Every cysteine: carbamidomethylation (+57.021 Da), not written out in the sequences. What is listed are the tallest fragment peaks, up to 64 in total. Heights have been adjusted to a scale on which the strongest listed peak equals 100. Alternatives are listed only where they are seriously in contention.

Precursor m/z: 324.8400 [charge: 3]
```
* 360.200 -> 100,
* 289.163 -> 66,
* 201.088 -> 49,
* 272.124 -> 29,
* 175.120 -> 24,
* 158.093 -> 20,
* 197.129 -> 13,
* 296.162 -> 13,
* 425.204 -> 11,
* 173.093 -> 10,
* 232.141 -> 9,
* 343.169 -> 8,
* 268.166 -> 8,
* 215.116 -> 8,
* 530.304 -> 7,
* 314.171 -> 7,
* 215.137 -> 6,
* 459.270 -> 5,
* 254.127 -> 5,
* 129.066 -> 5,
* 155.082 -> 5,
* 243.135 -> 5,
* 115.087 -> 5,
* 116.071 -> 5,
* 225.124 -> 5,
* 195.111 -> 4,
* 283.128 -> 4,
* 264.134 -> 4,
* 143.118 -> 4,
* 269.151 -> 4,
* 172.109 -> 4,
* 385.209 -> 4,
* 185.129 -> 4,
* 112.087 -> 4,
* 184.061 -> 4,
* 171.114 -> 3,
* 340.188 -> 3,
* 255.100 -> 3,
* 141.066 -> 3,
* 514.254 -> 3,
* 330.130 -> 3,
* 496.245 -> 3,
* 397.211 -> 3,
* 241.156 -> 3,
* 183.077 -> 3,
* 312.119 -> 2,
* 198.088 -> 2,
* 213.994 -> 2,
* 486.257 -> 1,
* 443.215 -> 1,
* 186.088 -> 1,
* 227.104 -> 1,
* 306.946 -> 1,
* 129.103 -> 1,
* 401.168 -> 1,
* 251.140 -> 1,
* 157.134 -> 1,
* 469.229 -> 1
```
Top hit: ELAEAVAGGR
Estimated confidence: 90%
Mods: none
Formula: C40H69N13O15
Protein's organism: Homo sapiens
Neutral mass: 971.498 Da
Order not shown by the fragments: E1-L2
Fragment ions:
112.087  imm(R-NH3)
129.066  int. AG
143.118  int. AV-CO
157.134  int. LA-CO
158.093  y1-NH3+
171.114  int. AV
173.093  int. AE-CO
175.120  y1+
183.077  int. AE-H2O
185.129  int. LA
186.088  int. AGG
201.088  int. AE
215.116  y2-NH3+
215.137  a2+
225.124  b2-H2O+
232.141  y2+
243.135  b2+
272.124  int. AEA
289.163  y3+
296.162  b3-H2O+
314.171  b3+
360.200  y4+
385.209  int. LAEA
425.204  b4-H2O+
443.215  b4+
459.270  y5+
486.257  a5+
496.245  b5-H2O+
514.254  b5+
530.304  y6+

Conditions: The biological material was derived from Homo sapiens. Proteolytic enzyme: trypsin. These are HCD spectra.